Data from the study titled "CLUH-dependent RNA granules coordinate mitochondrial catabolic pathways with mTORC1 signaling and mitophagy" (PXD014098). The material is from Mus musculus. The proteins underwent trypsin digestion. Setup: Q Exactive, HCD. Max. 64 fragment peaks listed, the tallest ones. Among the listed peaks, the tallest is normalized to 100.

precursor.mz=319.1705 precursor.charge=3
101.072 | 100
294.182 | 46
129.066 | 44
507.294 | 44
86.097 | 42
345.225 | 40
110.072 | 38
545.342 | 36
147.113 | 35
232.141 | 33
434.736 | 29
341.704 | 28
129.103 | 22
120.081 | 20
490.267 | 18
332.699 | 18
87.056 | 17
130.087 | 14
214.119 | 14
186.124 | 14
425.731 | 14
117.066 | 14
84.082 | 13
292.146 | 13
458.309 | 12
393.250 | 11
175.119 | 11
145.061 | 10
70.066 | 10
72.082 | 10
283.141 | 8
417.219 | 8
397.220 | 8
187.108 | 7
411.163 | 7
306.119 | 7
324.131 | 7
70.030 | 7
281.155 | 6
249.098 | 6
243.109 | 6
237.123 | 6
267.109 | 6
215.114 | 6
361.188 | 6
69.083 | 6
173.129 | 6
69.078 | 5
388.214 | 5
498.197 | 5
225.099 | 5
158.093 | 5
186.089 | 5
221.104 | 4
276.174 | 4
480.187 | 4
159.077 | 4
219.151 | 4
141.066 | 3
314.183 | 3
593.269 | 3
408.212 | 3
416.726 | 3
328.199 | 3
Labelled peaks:
175.119 y1
232.141 y2
345.225 y3
458.309 y4
545.342 y5
341.704 y6 2+
434.736 y8 2+
145.061 b2
411.163 b4
498.197 b5
158.093 y1-NH3
215.114 y2-NH3
328.199 y3-NH3
332.699 y6-H2O 2+
397.220 y7-H2O 2+
425.731 y8-H2O 2+
480.187 b5-H2O
593.269 b6-H2O
117.066 a2
306.119 int GEH-H2O
324.131 int GEH
86.097 imm L/I
110.072 imm H
Possible identities:
1. SGEHSIIGR: firm, 99%
Mods: none | Elemental formula: C39H66N14O14 | Calculated monoisotopic mass: 954.4883 Da | Precursor mass error: +1.4 ppm | Backbone bonds with an ion: 8 of 8 | Taxon: Mus musculus | Precursor neutral mass: 954.490 Da | Order taken from the database: none